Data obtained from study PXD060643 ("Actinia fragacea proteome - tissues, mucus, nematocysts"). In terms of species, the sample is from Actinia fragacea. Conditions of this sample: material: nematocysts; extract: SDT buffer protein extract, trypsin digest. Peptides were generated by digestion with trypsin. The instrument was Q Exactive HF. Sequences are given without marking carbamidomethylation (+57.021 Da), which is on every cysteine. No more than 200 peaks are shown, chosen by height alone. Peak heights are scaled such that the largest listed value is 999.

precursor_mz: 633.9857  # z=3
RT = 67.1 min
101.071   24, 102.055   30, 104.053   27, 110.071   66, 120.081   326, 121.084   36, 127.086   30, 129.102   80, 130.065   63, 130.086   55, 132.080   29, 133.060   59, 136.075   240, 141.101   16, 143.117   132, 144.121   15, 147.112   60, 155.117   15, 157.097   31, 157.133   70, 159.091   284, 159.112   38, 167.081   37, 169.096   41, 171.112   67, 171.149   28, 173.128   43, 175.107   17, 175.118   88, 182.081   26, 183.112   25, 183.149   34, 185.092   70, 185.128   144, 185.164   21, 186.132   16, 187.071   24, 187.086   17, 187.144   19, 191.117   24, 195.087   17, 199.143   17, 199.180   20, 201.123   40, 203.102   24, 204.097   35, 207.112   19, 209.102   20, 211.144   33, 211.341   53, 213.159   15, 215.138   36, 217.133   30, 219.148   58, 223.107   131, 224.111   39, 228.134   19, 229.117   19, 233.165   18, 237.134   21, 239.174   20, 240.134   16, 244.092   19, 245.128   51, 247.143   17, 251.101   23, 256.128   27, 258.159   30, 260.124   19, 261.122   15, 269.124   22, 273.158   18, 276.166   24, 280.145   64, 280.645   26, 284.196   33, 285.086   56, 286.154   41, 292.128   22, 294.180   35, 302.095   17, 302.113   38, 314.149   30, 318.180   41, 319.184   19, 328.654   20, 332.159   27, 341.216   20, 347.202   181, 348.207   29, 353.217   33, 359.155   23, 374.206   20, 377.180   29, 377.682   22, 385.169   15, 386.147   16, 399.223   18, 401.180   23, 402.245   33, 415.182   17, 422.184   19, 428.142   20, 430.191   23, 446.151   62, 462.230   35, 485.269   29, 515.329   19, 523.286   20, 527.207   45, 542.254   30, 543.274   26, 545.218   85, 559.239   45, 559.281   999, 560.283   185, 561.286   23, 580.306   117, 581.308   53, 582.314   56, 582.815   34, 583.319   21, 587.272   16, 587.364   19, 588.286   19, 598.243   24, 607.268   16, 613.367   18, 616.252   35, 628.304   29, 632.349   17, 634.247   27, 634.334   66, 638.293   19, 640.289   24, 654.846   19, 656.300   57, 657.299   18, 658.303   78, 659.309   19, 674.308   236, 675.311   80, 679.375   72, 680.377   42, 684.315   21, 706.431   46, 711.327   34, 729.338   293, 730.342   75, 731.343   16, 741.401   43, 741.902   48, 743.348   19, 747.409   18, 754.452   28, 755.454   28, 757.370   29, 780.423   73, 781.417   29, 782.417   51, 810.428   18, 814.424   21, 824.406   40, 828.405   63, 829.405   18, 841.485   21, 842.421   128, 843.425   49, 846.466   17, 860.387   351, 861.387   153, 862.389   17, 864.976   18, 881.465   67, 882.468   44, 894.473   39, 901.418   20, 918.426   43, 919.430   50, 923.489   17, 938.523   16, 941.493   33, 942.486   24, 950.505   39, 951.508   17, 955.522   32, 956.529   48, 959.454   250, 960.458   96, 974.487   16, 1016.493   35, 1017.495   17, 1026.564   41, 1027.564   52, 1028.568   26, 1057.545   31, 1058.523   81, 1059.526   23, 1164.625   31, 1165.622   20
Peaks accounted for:
ion	m/z
y1 +R	175.118
y2 +T	276.166
y3 +A	347.202
y4 +D	462.230
y5 +P	559.281
y5(2+)	280.145
y6 +D	674.308
y7 +W	860.387
y8 +V	959.454
y9 +V	1058.523
b2 +IA	185.128
b3 +V	284.196
b4 +G	341.216
b6 +SD	543.274
b8 +AD	729.338
b9 +I	842.421
b10 +V	941.493
y4-17(2+)	223.107
y5-17	542.254
y6-18	656.300
y6-18(2+)	328.654
y7-17(2+)	422.184
b8-18	711.327
b9-18	824.406
a2	157.133
a9	814.424
precursor-17(3+)	628.304
int(VG-28)	129.102
int(AV-28)	143.117
int(VG)	157.097
int(AV)	171.112
int(VV-28)	171.149
int(IV-28)	185.164
int(DA)	187.071
int(VV)	199.143
int(DI-28)	201.123
int(IV)	213.159
int(AVG)	228.134
int(DI)	229.117
int(VW-28)	258.159
int(VW)	286.154
int(DAD)	302.095
int(WD)	302.113
int(VGSD)	359.155
int(PDAT)	385.169
int(ADIV)	399.223
int(VWD)	401.180
int(DADI)	415.182
imm W	159.091
int(AV-28)+i	144.121
b2+i	186.132
y5(2+)+i	280.645
y3+i	348.207
y5+i	560.283
y5+2i	561.286
y6-18+i	657.299
y6+i	675.311
b8+i	730.342
b8+2i	731.343
b9+i	843.425
y7+i	861.387
y7+2i	862.389
y8+i	960.458
y9+i	1059.526
Best match: IAVGSDADIVVWDPDATR
Chance of being right: 0.98
Molecular formula: C83H130N22O29
Monoisotopic mass: 1898.9374 Da
Mass error: -1.1 ppm
Share of listed intensity explained: 51%
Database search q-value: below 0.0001
Protein match: dihydropyrimidinase (LOC116307765, A0A6P8JAU8)
Location: 395-412
Measured neutral mass: 1898.935 Da
Stretches of unproven order: I1-A2, S5-D6, A7-D8